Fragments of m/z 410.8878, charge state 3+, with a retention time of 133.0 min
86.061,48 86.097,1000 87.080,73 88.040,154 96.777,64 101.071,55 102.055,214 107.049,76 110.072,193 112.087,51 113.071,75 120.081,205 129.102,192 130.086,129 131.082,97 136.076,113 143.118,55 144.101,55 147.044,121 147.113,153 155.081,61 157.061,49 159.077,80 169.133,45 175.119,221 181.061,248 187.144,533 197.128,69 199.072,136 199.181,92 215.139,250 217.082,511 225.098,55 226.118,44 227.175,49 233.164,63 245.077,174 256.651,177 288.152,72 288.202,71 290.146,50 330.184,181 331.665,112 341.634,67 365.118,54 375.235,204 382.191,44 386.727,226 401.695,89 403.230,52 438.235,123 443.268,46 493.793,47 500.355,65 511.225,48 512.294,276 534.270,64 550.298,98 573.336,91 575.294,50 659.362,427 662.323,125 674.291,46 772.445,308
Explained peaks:
86.097 → L/I immonium
88.040 → a1
102.055 → E immonium
110.072 → H immonium
112.087 → R-NH3 immonium
120.081 → F immonium
175.119 → y1
187.144 → int. TI-CO
197.128 → int. TI-H2O
199.181 → int. II-CO
215.139 → int. TI
217.082 → a2
225.098 → int. HS
227.175 → int. II
245.077 → b2
256.651 → y4²⁺
288.202 → y2
330.184 → y5²⁺
375.235 → y3
386.727 → y6²⁺
443.268 → y7²⁺
493.793 → y8²⁺
512.294 → y4
659.362 → y5
772.445 → y6
Call: DETIIFHSLR [99%]
Modified residues: none
Elemental formula: C55H87N15O17
Calculated mass: 1229.6404 Da
Precursor mass error: +0.9 ppm
Backbone bonds with an ion: 8 of 9
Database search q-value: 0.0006
Stretches of unproven order: D1-E2

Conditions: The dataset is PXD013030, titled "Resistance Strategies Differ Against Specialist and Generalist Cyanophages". Sample conditions: organism: Synechococcus; treatment: cyanophage infection. Proteins were proteolysed with trypsin. Acquisition details: instrument Q Exactive, fragmentation HCD.